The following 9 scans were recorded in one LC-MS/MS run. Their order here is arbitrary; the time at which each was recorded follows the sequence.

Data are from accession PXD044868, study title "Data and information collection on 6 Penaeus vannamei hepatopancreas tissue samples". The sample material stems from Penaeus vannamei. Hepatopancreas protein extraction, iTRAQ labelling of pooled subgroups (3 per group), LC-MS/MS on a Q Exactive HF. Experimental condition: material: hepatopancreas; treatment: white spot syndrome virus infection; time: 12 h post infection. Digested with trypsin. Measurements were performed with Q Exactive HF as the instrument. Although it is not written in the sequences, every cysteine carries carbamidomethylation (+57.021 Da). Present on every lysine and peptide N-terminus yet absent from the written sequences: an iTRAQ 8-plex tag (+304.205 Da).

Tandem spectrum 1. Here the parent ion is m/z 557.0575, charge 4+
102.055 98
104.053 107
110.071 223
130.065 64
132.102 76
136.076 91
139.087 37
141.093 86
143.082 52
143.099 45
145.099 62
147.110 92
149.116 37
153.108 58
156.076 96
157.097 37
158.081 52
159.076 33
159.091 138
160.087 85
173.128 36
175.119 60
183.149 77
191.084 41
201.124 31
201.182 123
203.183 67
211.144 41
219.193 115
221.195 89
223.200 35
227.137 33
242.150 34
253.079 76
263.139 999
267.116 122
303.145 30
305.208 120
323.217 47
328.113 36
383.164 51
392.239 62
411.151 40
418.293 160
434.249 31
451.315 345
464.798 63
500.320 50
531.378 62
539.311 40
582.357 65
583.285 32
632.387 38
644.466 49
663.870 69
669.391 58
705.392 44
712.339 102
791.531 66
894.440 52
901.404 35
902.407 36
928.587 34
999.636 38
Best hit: LILFHAPDDTESMK 0.99
Peaks accounted for: y(1) +K = 451.315, y(2) +M = 582.357, y(3) +S = 669.391, b(1) +L = 418.293, b(2) +I = 531.378, b(3) +L = 644.466, b(4) +F = 791.531, b(5) +H = 928.587, b(5)++ = 464.798, b(6) +A = 999.636, b(6)++ = 500.320, b(9)++ +PDD = 663.870, b(10)-H2O++ = 705.392, internal PDD = 328.113, imm(E) = 102.055, imm(M) = 104.053, imm(H) = 110.071
RT (min): 46.4

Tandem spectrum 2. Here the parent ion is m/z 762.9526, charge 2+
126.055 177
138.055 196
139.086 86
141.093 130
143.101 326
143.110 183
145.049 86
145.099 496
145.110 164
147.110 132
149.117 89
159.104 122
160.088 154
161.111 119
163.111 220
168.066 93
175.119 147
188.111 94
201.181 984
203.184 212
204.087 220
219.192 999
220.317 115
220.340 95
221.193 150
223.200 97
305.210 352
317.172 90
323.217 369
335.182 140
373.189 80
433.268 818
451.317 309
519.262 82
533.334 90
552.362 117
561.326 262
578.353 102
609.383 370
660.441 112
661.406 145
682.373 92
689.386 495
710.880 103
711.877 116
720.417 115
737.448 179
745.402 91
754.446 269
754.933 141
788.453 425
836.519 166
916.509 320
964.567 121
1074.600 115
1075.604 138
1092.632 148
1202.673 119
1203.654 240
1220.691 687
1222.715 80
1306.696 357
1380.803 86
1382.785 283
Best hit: QQQVQGTK 0.99
Peaks accounted for: y(1) +K = 451.317, y(2) +T = 552.362, y(3) +G = 609.383, y(4) +Q = 737.448, y(5) +V = 836.519, y(6) +Q = 964.567, y(7) +Q = 1092.632, b(1) +Q = 433.268, b(2) +Q = 561.326, b(3) +Q = 689.386, b(4) +V = 788.453, b(5) +Q = 916.509, y(4)-NH3 = 720.417, y(7)-NH3 = 1075.604, a(2) = 533.334, whole tag = 305.210
RT (min): 16.8

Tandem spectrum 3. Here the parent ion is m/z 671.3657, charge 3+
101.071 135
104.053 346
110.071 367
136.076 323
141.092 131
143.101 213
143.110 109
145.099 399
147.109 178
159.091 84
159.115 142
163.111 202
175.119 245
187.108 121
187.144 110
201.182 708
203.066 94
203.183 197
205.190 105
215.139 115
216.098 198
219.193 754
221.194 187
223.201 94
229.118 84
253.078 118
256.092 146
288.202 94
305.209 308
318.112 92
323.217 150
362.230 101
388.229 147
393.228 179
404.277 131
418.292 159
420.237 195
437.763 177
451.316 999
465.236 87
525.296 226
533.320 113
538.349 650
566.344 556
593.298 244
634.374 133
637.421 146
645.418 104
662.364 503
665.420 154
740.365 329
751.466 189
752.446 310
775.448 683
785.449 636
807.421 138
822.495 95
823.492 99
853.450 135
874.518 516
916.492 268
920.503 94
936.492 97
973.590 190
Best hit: GYFIMADSASVDK 0.90
Peaks accounted for: y(1) +K = 451.316, y(2) +D = 566.344, y(3) +V = 665.420, y(4) +S = 752.446, y(5) +A = 823.492, b(1) +G = 362.230, b(2) +Y = 525.296, b(4) +FI = 785.449, b(5) +M = 916.492, internal MAD = 318.112, imm(M) = 104.053, imm(Y) = 136.076
RT (min): 44.3

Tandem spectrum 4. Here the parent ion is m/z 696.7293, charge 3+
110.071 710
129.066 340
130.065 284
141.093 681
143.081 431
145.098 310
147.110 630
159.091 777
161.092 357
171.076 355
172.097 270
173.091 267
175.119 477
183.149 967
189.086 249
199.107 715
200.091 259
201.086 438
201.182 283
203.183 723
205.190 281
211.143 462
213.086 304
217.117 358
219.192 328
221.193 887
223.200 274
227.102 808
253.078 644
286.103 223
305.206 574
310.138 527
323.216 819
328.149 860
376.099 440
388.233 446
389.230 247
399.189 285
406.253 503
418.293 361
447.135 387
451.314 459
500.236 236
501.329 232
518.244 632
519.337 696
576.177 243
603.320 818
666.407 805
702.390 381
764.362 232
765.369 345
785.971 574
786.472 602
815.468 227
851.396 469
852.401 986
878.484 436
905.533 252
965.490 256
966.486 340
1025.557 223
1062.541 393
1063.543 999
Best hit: TIFPDFLKPETAT 0.99
Peaks accounted for: y(5) = 518.244, b(1) +T = 406.253, b(2) +I = 519.337, b(3) +F = 666.407, b(5) +PD = 878.484, b(6) +F = 1025.557, b(8)++ +LK = 785.971, y(2)-H2O = 173.091, y(5)-H2O = 500.236, b(2)-H2O = 501.329, b(8)++ iso1 = 786.472
RT (min): 53.3

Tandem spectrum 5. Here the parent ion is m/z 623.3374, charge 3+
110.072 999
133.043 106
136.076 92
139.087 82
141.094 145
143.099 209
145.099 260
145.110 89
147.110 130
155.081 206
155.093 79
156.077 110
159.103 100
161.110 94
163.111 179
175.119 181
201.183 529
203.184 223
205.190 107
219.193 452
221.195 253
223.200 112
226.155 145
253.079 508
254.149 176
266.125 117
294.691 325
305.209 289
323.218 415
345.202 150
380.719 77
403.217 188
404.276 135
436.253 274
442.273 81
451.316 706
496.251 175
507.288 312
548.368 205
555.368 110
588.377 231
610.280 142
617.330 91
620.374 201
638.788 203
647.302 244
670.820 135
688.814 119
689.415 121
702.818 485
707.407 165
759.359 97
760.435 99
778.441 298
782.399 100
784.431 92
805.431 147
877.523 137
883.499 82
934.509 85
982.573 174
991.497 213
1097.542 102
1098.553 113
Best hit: MAISAVGEGCHK 0.99
Peaks accounted for: y(1) +K = 451.316, y(2) +H = 588.377, y(2)++ = 294.691, y(4) +GC = 805.431, y(4)++ = 403.217, y(6) +GE = 991.497, y(6)++ = 496.251, b(1) +M = 436.253, b(2) +A = 507.288, b(3) +I = 620.374, b(4) +S = 707.407, b(5) +A = 778.441, b(6) +V = 877.523, b(5)-H2O = 760.435, precursor-H2O+++ = 617.330, imm(H) = 110.072, imm(C(cam)) = 133.043
RT (min): 30.0

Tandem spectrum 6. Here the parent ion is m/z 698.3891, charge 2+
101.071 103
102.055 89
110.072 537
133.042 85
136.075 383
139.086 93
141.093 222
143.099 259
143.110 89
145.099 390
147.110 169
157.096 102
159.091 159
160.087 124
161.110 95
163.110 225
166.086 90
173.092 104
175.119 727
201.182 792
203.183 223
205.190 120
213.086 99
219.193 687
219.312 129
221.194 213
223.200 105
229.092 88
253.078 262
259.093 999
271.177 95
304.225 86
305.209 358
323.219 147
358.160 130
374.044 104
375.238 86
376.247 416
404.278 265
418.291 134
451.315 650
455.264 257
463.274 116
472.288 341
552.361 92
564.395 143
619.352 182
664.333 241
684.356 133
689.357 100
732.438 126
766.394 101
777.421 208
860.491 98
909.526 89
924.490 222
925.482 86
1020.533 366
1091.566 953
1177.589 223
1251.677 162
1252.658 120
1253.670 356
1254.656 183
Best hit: ACQLFPSIR 0.99
Peaks accounted for: y(1) +R = 175.119, y(3) +SI = 375.238, y(4) +P = 472.288, y(5) +F = 619.352, y(6) +L = 732.438, y(7) +Q = 860.491, y(8) +C = 1020.533, b(1) +A = 376.247, b(3) +CQ = 664.333, b(4) +L = 777.421, b(5) +F = 924.490, y(2)-NH3 = 271.177, y(4)-NH3 = 455.264, b(7)-NH3 = 1091.566, imm(Q) = 101.071, imm(C(cam)) = 133.042, whole tag = 305.209
RT (min): 43.3

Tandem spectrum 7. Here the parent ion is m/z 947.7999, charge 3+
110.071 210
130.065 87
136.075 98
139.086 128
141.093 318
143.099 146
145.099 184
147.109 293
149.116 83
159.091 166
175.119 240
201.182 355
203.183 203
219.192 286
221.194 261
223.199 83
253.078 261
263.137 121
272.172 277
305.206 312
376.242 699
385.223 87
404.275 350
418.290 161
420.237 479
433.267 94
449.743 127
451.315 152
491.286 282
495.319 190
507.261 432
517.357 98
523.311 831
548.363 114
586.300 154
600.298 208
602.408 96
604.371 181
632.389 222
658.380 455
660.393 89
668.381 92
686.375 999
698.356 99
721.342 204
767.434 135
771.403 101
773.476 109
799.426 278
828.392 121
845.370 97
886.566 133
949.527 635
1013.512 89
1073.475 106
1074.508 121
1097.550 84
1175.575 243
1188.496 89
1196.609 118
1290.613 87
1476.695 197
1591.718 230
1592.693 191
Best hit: VLDHEN(deam)WILDLDEVNESNEPR 0.99
Peaks accounted for: y(1) +R = 175.119, y(2) +P = 272.172, y(7) = 845.370, y(9) +EV = 1073.475, y(10) +D = 1188.496, b(1) +V = 404.275, b(2) +L = 517.357, b(3) +D = 632.389, b(4)++ +H = 385.223, b(5)++ +E = 449.743, b(6) +N(deam) = 1013.512, b(6)++ = 507.261, b(7)++ +W = 600.298, imm(H) = 110.071, imm(W) = 159.091
RT (min): 53.8

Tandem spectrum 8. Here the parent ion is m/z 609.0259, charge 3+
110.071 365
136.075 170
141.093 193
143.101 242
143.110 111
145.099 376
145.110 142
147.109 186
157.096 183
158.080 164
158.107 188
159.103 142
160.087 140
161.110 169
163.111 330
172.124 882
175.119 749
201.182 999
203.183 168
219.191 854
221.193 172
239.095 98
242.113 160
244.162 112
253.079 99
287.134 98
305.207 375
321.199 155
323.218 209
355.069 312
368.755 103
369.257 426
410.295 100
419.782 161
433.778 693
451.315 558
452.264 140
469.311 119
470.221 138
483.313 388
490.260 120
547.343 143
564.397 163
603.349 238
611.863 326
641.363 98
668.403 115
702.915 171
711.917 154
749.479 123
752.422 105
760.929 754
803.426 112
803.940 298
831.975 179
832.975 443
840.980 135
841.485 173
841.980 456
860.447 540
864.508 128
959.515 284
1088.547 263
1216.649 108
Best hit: KEVGAEISVER 0.99
Peaks accounted for: y(1) +R = 175.119, y(4) +SVE = 490.260, y(5) +I = 603.349, y(7) +AE = 803.426, y(8) +G = 860.447, y(9) +V = 959.515, y(10) +E = 1088.547, b(1)++ +K = 369.257, b(2)++ +E = 433.778, b(3)++ +V = 483.313, b(5)++ +GA = 547.343, b(6)++ +E = 611.863, b(7)++ +I = 668.403, b(8)++ +S = 711.917, y(2)-NH3 = 287.134, b(8)-H2O++ = 702.915
RT (min): 29.2

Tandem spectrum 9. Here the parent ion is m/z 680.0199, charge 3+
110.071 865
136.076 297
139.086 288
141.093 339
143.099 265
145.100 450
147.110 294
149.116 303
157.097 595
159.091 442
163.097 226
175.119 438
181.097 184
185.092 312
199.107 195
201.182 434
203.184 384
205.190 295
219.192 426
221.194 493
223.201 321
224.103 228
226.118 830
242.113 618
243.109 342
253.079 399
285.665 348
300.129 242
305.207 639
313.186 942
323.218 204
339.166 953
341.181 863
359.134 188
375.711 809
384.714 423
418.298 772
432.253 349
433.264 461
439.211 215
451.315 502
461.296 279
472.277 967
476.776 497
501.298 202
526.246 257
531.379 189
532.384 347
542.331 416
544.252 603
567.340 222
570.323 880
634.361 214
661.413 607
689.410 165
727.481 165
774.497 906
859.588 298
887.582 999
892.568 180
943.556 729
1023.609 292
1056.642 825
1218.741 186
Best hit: AGHPTIAWQIDPFGHS 0.99
Peaks accounted for: y(2) +HS = 243.109, y(3) +G = 300.129, y(4)++ +F = 224.103, y(5) +P = 544.252, b(2) +AG = 433.264, b(3) +H = 570.323, b(3)++ = 285.665, b(5)++ +PT = 384.714, b(7)++ +IA = 476.776, y(5)-H2O = 526.246, b(5)-H2O++ = 375.711, b(6)-H2O++ = 432.253, a(3) = 542.331, imm(H) = 110.071, imm(W) = 159.091
RT (min): 48.8